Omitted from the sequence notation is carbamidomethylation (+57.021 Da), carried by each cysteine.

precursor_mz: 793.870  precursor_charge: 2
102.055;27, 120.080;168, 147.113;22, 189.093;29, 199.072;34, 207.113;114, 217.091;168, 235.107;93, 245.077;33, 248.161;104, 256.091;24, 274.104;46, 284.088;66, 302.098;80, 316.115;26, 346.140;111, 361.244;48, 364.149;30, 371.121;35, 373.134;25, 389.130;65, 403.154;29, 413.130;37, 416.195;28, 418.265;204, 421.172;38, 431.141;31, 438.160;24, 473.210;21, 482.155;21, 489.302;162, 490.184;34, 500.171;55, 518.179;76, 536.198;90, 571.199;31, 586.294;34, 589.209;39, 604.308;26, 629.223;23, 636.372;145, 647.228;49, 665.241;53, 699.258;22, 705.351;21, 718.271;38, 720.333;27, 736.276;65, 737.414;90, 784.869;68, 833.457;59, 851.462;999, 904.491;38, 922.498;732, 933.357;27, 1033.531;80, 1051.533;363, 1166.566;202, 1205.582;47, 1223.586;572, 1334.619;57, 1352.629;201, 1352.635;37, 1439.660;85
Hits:
1) FSEGDEAGGTFAGLTK (prob. 99%)
Molecular formula: C69H103N17O26 | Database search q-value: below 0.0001 | Observed mass: 1585.725 Da
Matched peaks: 851.46 -> y_9, 922.50 -> y_10, 1223.59 -> y_13, 1051.53 -> y_11, 418.27 -> y_4, 1166.57 -> y_12, 120.08 -> imm(F), 489.30 -> y_5, 636.37 -> y_6, 207.11 -> a_2, 346.14 -> b_3-H2O, 248.16 -> y_2, 235.11 -> b_2, 536.20 -> b_5, 737.41 -> y_7, 1439.66 -> y_15, 302.10 -> EGD internal, 1033.53 -> y_11-H2O, 784.87 -> precursor-H2O²⁺, 284.09 -> EGD-H2O internal, 736.28 -> b_7, 389.13 -> SEGD internal, 833.46 -> y_9-H2O, 1334.62 -> y_14-H2O, 665.24 -> b_6, 647.23 -> b_6-H2O, 361.24 -> y_3, 1205.58 -> y_13-H2O, 274.10 -> SEG internal, 421.17 -> b_4, 904.49 -> y_10-H2O, 718.27 -> b_7-H2O, 1352.64 -> y_14, 245.08 -> DE internal, 431.14 -> EGDE internal, 364.15 -> b_3, 720.33 -> y_15²⁺, 933.36 -> b_10-H2O, 102.06 -> imm(E), 316.12 -> DEA internal, 373.13 -> GDEA internal, 256.09 -> SEG-H2O internal, 147.11 -> y_1

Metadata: The biological material was derived from Sus scrofa domesticus. The digesting enzyme was trypsin. Acquired on TripleTOF 5600.